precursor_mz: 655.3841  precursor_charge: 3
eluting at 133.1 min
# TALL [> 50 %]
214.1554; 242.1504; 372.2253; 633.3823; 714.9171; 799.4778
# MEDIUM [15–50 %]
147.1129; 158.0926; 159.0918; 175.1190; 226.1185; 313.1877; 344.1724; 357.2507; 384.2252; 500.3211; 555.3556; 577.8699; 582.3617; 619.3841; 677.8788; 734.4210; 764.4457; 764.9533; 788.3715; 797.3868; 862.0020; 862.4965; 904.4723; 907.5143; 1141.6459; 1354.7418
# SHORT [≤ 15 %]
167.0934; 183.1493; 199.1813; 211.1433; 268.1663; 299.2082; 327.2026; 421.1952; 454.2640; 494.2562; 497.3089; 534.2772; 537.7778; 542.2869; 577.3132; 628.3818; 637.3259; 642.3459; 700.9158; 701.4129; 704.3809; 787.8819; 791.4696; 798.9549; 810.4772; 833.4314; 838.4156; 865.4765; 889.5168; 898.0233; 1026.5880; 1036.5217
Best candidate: (cam)-LAAAILGGVDNIWIKPGAK
ID confidence: fair
Precursor neutral mass: 1963.130 Da
Ion assignments:
  147.1129 y1
  372.2253 y4
  500.3211 y5
  799.4778 y7
  1141.6459 y10
  1354.7418 y13
  677.8788 y13^2
  734.4210 y14^2
  862.0020 y17^2
  242.1504 b2
  313.1877 b3
  384.2252 b4
  497.3089 b5
  214.1554 a2
  226.1185 internal PGA
  327.2026 internal AAAI
  159.0918 imm(W)
  862.4965 y17^2 13C

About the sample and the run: This one is from Arabidopsis thaliana. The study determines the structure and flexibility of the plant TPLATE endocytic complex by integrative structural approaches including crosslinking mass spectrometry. Protease used: trypsin.